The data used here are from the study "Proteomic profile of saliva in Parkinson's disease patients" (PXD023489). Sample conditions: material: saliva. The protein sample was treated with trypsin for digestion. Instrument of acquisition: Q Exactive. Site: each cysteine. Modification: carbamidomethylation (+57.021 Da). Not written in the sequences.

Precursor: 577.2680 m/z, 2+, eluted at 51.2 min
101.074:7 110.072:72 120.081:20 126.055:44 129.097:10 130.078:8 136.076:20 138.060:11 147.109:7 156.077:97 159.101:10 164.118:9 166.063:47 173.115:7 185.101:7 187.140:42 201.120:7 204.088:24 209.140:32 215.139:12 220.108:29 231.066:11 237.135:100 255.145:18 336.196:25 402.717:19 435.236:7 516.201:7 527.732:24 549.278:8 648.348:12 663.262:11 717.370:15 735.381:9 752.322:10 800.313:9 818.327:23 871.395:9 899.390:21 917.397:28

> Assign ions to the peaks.
156.08: y1 +H; 255.15: y2 +V; 818.33: y7; 917.40: y8 +V; 527.73: y9++ +H; 237.14: b2 +VH; 752.32: b7; 899.39: b8 +F; 800.31: y7-H2O; 209.14: a2; 871.40: a8; 110.07: immonium H; 120.08: immonium F

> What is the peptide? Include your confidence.
VHVGDEDFVH (high, 99%)